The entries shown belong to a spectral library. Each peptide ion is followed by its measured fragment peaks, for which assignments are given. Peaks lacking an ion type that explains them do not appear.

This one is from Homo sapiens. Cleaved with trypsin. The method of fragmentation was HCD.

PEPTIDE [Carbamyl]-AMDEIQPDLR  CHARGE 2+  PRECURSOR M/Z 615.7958
• m=112.087 h=6 <R-NH3 immonium>
• m=158.092 h=11 <y1-NH3>
• m=175.119 h=51 <y1>
• m=218.096 h=11 <a2>
• m=245.077 h=13 <int DE>
• m=246.091 h=32 <b2>
• m=271.176 h=10 <y2-NH3>
• m=288.203 h=100 <y2>
• m=358.163 h=6 <int DEI>
• m=361.118 h=18 <b3>
• m=483.257 h=15 <y4-NH3>
• m=490.161 h=9 <b4>
• m=500.283 h=29 <y4>
• m=611.315 h=8 <y5-NH3>
• m=628.341 h=22 <y5>
• m=741.427 h=26 <y6>
• m=870.470 h=25 <y7>
• m=985.495 h=66 <y8>
Confidence: 99%

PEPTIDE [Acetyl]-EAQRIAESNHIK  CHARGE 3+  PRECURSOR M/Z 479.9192
• m=102.055 h=22 <E immonium>
• m=110.071 h=58 <H immonium>
• m=129.102 h=13 <y1-H2O>
• m=144.065 h=42 <a1>
• m=147.113 h=30 <y1>
• m=215.103 h=26 <a2>
• m=225.088 h=12 <b2-H2O>
• m=255.127 h=29 <b4-H2O++>
• m=260.198 h=11 <y2>
• m=473.915 h=35 <p-H2O+++>
• m=509.246 h=32 <b4-H2O>
• m=527.263 h=12 <b4>
• m=534.301 h=17 <y9++>
• m=589.822 h=24 <y10-NH3++>
• m=598.330 h=100 <y5>
• m=633.847 h=60 <y11++>
• m=727.372 h=32 <y6>
• m=798.415 h=21 <y7>
• m=1041.498 h=15 <b9>
Confidence: 99%